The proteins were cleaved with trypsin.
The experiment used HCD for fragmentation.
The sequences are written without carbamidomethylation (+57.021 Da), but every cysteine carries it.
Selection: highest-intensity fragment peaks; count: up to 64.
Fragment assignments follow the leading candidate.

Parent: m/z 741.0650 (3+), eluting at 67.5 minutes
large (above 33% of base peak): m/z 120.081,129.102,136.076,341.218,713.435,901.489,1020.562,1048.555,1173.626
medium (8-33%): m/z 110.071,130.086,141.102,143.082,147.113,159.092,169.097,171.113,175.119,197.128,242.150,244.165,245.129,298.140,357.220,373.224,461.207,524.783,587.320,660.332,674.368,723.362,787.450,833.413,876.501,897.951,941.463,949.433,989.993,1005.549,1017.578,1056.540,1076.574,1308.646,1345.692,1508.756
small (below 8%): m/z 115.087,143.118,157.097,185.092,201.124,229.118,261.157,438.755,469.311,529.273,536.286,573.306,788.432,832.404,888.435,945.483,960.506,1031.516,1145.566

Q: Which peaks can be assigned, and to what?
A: 147.113 y1 +K | 244.165 y2 +P | 341.218 y3 +P | 171.113 y3^2 | 469.311 y4 +K | 713.435 y6 +PF | 357.220 y6^2 | 876.501 y7 +Y | 438.755 y7^2 | 1005.549 y8 +E | 1076.574 y9 +A | 1173.626 y10 +P | 587.320 y10^2 | 674.368 b6 | 787.450 b7 +I | 901.489 b8 +N | 1048.555 b9 +F | 524.783 b9^2 | 573.306 b10^2 +P | 1345.692 b12 +AE | 1508.756 b13 +Y | 129.102 y1-H2O | 130.086 y1-NH3 | 1031.516 b9-NH3 | 1020.562 a9 | 141.102 internal PA-CO | 169.097 internal PA | 245.129 internal FP | 298.140 internal PAE | 373.224 internal PFK | 536.286 internal YPFK | 120.081 imm F | 136.076 imm Y

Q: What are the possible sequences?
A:
#1 GAFRIEINFPAEYPFKPPK, very strong

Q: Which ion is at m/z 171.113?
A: The peak at m/z 171.113 comes from y3^2, that is, the last 3 residues (PPK), charge 2+.

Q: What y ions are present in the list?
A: y1, y2, y3, y4, y6, y7, y8, y9 and y10.

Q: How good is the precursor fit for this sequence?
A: Expected m/z 741.0650; deviation 0.0 ppm.

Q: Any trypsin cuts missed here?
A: 1 missed: after R4.